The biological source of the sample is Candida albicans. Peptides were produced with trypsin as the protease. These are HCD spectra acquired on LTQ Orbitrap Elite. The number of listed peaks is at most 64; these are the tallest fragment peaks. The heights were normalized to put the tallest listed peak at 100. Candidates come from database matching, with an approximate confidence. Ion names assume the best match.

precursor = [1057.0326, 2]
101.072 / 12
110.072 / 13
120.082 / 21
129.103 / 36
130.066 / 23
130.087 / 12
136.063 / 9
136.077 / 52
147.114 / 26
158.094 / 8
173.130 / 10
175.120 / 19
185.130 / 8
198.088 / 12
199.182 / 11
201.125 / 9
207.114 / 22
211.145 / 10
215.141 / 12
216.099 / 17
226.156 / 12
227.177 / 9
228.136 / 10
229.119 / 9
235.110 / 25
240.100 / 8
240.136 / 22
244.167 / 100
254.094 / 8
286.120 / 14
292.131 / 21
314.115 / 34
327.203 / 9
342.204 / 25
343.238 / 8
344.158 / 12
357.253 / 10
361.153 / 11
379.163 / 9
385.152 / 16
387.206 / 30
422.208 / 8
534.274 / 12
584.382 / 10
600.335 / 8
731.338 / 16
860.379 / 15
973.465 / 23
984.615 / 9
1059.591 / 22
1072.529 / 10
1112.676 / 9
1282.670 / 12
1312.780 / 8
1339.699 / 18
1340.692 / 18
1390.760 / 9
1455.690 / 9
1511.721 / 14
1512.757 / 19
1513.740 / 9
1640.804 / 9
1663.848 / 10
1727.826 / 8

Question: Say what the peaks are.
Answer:
| m/z | ion |
|---|---|
| 147.114 | y1 +K |
| 244.167 | y2 +P |
| 357.253 | y3 +I |
| 584.382 | y5 +NL |
| 984.615 | y9 |
| 1112.676 | y10 +Q |
| 1390.760 | y12 +DY |
| 235.110 | b2 +AY |
| 292.131 | b3 +G |
| 379.163 | b4 +S |
| 129.103 | y1-18 |
| 130.087 | y1-17 |
| 226.156 | y2-18 |
| 361.153 | b4-18 |
| 207.114 | a2 |
| 198.088 | int. GSA-18 |
| 216.099 | int. GSA |
| 327.203 | int. LVN |
| 101.072 | imm(Q) |
| 136.077 | imm(Y) |

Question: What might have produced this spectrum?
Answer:
  AYGSASDADYQSTLVNLIPK [99%]

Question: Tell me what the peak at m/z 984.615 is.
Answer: m/z: 984.615 | Ion: y9 | Description: the last 9 residues (STLVNLIPK), charge 1+

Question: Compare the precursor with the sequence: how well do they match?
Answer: The calculated m/z comes out at 1057.0260, for an error of +6.2 ppm.

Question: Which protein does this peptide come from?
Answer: ABC transporter CDR4 (CDR4, O74676), residues 133 to 152; the same sequence is also encoded elsewhere (other genes: 1).